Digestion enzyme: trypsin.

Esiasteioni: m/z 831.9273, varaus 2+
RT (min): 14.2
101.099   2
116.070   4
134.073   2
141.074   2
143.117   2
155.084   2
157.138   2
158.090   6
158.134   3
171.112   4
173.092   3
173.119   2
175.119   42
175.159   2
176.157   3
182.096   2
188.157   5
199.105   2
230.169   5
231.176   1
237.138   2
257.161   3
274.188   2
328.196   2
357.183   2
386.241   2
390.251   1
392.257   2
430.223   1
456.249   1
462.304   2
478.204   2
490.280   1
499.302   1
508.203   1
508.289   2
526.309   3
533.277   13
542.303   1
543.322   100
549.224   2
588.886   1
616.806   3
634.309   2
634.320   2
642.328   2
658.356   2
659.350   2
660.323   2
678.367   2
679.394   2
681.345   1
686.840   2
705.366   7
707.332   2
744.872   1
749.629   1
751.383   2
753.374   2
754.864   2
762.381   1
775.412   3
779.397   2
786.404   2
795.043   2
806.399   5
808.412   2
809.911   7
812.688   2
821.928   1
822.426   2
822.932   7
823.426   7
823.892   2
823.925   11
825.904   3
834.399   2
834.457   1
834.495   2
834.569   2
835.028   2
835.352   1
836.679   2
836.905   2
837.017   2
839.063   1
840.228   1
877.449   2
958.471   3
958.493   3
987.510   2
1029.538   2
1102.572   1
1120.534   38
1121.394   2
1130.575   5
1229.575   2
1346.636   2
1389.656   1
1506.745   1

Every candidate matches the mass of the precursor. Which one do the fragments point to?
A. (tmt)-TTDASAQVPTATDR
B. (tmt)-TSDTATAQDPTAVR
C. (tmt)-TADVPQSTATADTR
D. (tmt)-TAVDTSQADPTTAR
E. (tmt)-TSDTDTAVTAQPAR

B.

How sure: 0.99
Assigned peaks: y1 (175.12), y2 (274.19), y5 (543.32), y6 (658.36), y7 (786.40), y9 (958.49), y10 (1029.54), y11 (1130.58), b3 (533.28), b4 (634.32), b5 (705.37), b6 (806.40), b7 (877.45), b9 (1120.53), b12 (1389.66), y1-NH3 (158.09), y2-NH3 (257.16), y3-NH3 (328.20), y5-NH3 (526.31), b8-H2O (987.51), a2 (390.25), prec-H2O^2 (822.93), prec-NH3^2 (823.43), internal AV-CO (143.12), internal AV (171.11), internal TA (173.09), intact tag (230.17), prec-NH3^2+i (823.93)